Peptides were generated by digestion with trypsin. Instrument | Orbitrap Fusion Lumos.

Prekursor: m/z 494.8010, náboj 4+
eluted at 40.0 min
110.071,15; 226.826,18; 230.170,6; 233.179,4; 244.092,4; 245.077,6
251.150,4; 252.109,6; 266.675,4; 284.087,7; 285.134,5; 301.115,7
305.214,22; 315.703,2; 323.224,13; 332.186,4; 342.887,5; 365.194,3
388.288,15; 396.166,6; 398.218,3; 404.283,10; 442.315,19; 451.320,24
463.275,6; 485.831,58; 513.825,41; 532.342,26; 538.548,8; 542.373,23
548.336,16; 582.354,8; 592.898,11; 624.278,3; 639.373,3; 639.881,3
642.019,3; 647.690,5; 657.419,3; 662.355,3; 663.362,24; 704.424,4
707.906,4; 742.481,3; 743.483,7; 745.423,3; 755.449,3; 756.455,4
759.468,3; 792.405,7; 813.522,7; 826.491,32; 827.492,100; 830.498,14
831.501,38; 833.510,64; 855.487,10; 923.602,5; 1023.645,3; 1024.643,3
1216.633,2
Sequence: K[+304.2071]DDETLSK[+304.2071]K[+304.2071]
Probability: 98%
Calculated mass: 1975.1771 Da | Mass error: -1.1 ppm | Share of listed intensity explained: 27% | Backbone bonds with an ion: 7 of 8 | Neutral mass: 1975.175 Da | Residues the ladder does not order: K1-D2
Identified fragments:
110.071,15 (?); 226.826,18 (?); 230.170,6 (?); 233.179,4 (?); 244.092,4 (?); 245.077,6 (?)
251.150,4 (?); 252.109,6 (?); 266.675,4 (?); 284.087,7 (?); 285.134,5 (?); 301.115,7 (?)
305.214,22 (tag ion); 315.703,2 (?); 323.224,13 (?); 332.186,4 (b3++); 342.887,5 (?); 365.194,3 (?)
388.288,15 (?); 396.166,6 (?); 398.218,3 (?); 404.283,10 (?); 442.315,19 (y2++); 451.320,24 (y1)
463.275,6 (?); 485.831,58 (y3++); 513.825,41 (?); 532.342,26 (?); 538.548,8 (?); 542.373,23 (y4++)
548.336,16 (b2); 582.354,8 (?); 592.898,11 (y5++); 624.278,3 (?); 639.373,3 (?); 639.881,3 (?)
642.019,3 (?); 647.690,5 (?); 657.419,3 (y6++); 662.355,3 (?); 663.362,24 (b3); 704.424,4 (?)
707.906,4 (?); 742.481,3 (?); 743.483,7 (?); 745.423,3 (?); 755.449,3 (?); 756.455,4 (?)
759.468,3 (?); 792.405,7 (b4); 813.522,7 (?); 826.491,32 (?); 827.492,100 (?); 830.498,14 (?)
831.501,38 (?); 833.510,64 (?); 855.487,10 (?); 923.602,5 (?); 1023.645,3 (?); 1024.643,3 (?)
1216.633,2 (?)